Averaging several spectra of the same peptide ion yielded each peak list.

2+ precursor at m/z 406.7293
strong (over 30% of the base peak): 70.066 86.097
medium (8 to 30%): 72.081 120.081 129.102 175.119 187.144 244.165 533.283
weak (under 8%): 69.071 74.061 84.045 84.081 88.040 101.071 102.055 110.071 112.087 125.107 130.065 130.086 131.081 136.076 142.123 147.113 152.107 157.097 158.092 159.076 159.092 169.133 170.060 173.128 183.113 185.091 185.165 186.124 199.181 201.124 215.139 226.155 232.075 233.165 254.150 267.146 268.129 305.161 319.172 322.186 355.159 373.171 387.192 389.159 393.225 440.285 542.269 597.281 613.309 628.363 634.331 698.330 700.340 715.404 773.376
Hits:
- PSTSPVPK, 0.99
Modified residues: none | Theoretical neutral mass: 811.4440 Da | Intensity explained: 30% | Bond coverage: 5 of 7 | Protein match: Periplasmic oligopeptide-binding protein OppA (oppA, P23843) | Stretches of unproven order: T3-S4, P5-V6
Marked peaks: 70.066 is immonium P; 244.165 is y2; 129.102 is y1-H2O; 72.081 is immonium V; 147.113 is y1; 84.081 is immonium K-NH3; 74.061 is immonium T; 157.097 is a2; 130.086 is y1-NH3; 226.155 is y2-H2O; 185.091 is b2; 715.404 is y7; 355.159 is b4-H2O; 373.171 is b4; 440.285 is y4; 628.363 is y6; 268.129 is b3-H2O

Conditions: Sample organism: Escherichia coli. Tandem mass spectra were obtained by HCD.